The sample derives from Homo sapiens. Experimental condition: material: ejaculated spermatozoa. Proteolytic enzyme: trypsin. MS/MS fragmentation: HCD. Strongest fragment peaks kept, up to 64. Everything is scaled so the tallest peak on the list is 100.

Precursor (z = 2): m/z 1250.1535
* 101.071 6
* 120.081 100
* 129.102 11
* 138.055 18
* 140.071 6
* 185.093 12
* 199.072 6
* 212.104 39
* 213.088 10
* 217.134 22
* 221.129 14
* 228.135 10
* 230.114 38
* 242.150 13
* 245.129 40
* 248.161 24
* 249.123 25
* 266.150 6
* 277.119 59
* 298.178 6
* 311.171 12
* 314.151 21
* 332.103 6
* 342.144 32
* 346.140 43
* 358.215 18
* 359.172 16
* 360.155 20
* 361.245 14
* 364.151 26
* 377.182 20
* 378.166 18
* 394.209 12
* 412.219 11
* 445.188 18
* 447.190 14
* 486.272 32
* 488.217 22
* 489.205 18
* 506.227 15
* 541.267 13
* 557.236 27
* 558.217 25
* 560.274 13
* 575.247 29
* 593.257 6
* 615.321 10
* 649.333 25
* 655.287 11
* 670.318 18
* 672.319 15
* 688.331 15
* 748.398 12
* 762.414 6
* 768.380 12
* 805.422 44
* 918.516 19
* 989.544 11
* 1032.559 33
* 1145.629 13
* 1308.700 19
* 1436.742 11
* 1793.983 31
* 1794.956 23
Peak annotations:
  248.161 y2
  361.245 y3
  748.398 y6
  805.422 y7
  918.516 y8
  1032.559 y9
  1145.629 y10
  1308.700 y11
  1436.742 y12
  1793.983 y15
  230.114 b2
  377.182 b3
  506.227 b4
  593.257 b5
  129.102 y1-H2O
  212.104 b2-H2O
  213.088 b2-NH3
  359.172 b3-H2O
  360.155 b3-NH3
  488.217 b4-H2O
  489.205 b4-NH3
  575.247 b5-H2O
  688.331 b6-H2O
  101.071 a1
  217.134 internal PF-CO
  221.129 internal TF-CO
  228.135 internal IN
  242.150 internal LQ
  245.129 internal PF
  249.123 internal TF
  277.119 internal FE
  298.178 internal SLP
  332.103 internal GC[+57.0215]N
  346.140 internal FES-H2O
  358.215 internal LPF
  364.151 internal FES
  378.166 internal TFE
  445.188 internal NLGC[+57.0215]
  486.272 internal PFLQ
  649.333 internal PFLQY
  120.081 imm F
Likeliest peptide: QTFESLPFLQYINLGC[+57.0215]NLITK [0.99]
Modified residues: carbamidomethylation on C16; Elemental formula: C115H179N27O33S; Calculated monoisotopic mass: 2498.2879 Da; Precursor error: +1.8 ppm; Share of listed intensity explained: 74%; Precursor neutral mass: 2498.292 Da